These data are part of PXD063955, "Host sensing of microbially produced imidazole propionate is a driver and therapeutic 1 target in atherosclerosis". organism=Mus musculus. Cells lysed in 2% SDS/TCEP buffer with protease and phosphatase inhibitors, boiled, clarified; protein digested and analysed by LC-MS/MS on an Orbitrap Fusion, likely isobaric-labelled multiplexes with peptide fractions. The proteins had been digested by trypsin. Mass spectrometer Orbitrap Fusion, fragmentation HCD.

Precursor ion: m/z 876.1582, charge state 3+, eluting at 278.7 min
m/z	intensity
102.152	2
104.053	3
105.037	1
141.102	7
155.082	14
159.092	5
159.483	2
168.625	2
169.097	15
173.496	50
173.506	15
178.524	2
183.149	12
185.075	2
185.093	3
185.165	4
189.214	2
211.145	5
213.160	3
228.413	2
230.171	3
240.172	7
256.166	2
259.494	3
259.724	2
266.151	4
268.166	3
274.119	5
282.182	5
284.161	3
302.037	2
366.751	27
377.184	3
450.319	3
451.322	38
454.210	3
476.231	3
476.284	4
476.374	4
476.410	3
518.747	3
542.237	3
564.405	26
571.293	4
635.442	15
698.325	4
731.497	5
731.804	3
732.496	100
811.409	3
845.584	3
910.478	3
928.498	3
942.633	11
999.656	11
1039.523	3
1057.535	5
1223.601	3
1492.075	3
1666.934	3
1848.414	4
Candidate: IVSWSQAGVEPSVMGVGPIPAIK(tmtpro) (confidence 90%)
Elemental formula: C114[13C]7H197N27[15N]2O33S
Calculated mass: 2625.4525 Da
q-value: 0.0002
Order not shown by the fragments: I1-V2, S3-V9, P11-V16
Marked peaks:
102.152	2	none
104.053	3	imm(M)
105.037	1	none
141.102	7	int(PA-CO)
155.082	14	int(GP)
159.092	5	imm(W)
159.483	2	none
168.625	2	none
169.097	15	int(PA)
173.496	50	none
173.506	15	none
178.524	2	none
183.149	12	int(PI-CO)
185.075	2	none
185.093	3	int(PS)
185.165	4	a2+
189.214	2	none
211.145	5	int(PI)
213.160	3	b2+
228.413	2	none
230.171	3	none
240.172	7	none
256.166	2	none
259.494	3	none
259.724	2	none
266.151	4	int(PSV-H2O)
268.166	3	int(GPI)
274.119	5	int(SW)
282.182	5	b3-H2O+
284.161	3	int(PSV)
302.037	2	none
366.751	27	y4++
377.184	3	none
450.319	3	none
451.322	38	y1+
454.210	3	none
476.231	3	none
476.284	4	none
476.374	4	none
476.410	3	none
518.747	3	none
542.237	3	none
564.405	26	y2+
571.293	4	int(PSVMGV)
635.442	15	y3+
698.325	4	none
731.497	5	none
731.804	3	none
732.496	100	y4+
811.409	3	b8-H2O+
845.584	3	y5+
910.478	3	b9-H2O+
928.498	3	b9+
942.633	11	y6+
999.656	11	y7+
1039.523	3	b10-H2O+
1057.535	5	b10+
1223.601	3	b12-H2O+
1492.075	3	none
1666.934	3	none
1848.414	4	none